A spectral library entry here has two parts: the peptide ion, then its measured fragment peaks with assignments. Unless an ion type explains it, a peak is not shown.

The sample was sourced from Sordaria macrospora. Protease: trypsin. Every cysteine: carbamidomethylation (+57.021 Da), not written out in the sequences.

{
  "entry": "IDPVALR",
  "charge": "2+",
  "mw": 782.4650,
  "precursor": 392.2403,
  "mz_array": [86.0969, 175.1191, 201.1237, 229.1182, 268.1651, 278.1843, 288.2021, 326.1702, 381.2515, 458.3087, 538.3311, 555.3622, 670.3883],
  "intensity_array": [79, 9, 31, 25, 3, 84, 1, 1, 1, 42, 4, 100, 5],
  "ann": ["imm(L/I)", "y1+", "a2+", "b2+", "internal PVA", "y5++", "y2+", "b3+", "internal PVAL", "y4+", "y5-NH3+", "y5+", "y6+"]
}
Chance of being right: 98%

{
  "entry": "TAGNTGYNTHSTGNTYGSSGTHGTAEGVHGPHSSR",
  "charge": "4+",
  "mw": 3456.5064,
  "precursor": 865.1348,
  "mz_array": [273.1194, 344.1554, 349.1843, 583.2980, 640.3170, 714.8363, 777.3765, 933.4673, 999.4290, 1062.4968, 1095.8075, 1096.1396, 1133.5376, 1221.0295, 1291.6245, 1586.7307, 1673.7665, 1760.7883, 1799.8213, 1817.8245, 1980.8947, 2081.9207, 3013.3132],
  "intensity_array": [7, 11, 6, 24, 66, 12, 48, 23, 11, 9, 14, 51, 13, 11, 23, 18, 28, 18, 12, 100, 50, 12, 79],
  "ann": ["internal GNT", "b4+", "y3+", "y5+", "y6+", "y14++", "y7+", "y9+", "b10-H2O+", "y10+", "y33+++", "y33+++ iso1", "y11+", "y25++", "y13+", "y16+", "y17+", "y18+", "y19-H2O+", "y19+", "y20+", "y21+", "y30+"]
}
Chance of being right: 99%